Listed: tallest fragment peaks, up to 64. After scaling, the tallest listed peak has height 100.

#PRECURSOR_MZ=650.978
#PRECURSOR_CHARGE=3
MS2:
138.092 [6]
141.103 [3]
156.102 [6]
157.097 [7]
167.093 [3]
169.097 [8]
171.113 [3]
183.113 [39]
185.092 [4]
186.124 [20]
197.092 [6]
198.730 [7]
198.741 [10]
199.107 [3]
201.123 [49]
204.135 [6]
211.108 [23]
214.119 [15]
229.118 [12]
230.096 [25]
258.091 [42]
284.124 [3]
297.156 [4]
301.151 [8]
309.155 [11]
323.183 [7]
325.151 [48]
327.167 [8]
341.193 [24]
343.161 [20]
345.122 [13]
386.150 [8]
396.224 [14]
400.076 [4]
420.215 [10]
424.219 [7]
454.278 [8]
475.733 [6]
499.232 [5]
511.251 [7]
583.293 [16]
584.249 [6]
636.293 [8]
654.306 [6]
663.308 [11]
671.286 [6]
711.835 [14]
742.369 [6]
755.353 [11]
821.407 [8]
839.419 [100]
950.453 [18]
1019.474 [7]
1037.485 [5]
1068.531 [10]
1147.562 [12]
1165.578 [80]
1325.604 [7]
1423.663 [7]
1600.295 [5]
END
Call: EVNVSPC[Carbamidomethyl]PTQPC[Carbamidomethyl]QLHK[Carbamidomethyl]
Estimated probability: 60%
Next best: EVNVSPC[Carbamidomethyl]PTQPC[Carbamidomethyl]QLH[Carbamidomethyl]K (15%)
Localization is not certain.
Measured neutral mass: 1949.912 Da
Ions assigned (best match): 157.10: internal SP-CO; 171.11: internal PT-CO; 185.09: internal SP; 186.12: y1-H2O; 199.11: internal PT; 201.12: a2; 204.14: y1; 211.11: b2-H2O; 214.12: internal VN; 229.12: b2; 230.10: internal PC[Carbamidomethyl]-CO; 258.09: internal PC[Carbamidomethyl]; 301.15: internal NVS; 309.16: internal PTQ-H2O; 323.18: y2-H2O; 325.15: b3-H2O; 327.17: internal PTQ; 341.19: y2; 343.16: b3; 345.12: internal SPC[Carbamidomethyl]; 386.15: internal QPC[Carbamidomethyl]; 420.22: y6^2; 424.22: b4-H2O; 454.28: y3; 475.73: y7-NH3^2; 499.23: internal PC[Carbamidomethyl]QL; 511.25: b5-H2O; 583.29: y9^2; 584.25: internal PC[Carbamidomethyl]PTQ; 636.29: internal PC[Carbamidomethyl]QLH; 654.31: y10-H2O^2; 663.31: y10^2; 711.84: y11^2; 742.37: y5; 755.35: y12^2; 839.42: y6; 950.45: y7-NH3; 1068.53: y8; 1147.56: y9-H2O; 1165.58: y9; 1325.60: y10

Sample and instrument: Source organism: Rattus norvegicus. Recorded for this sample: method: nanoLC-MS/MS, data-dependent acquisition, label-free. Proteolytic enzyme: trypsin.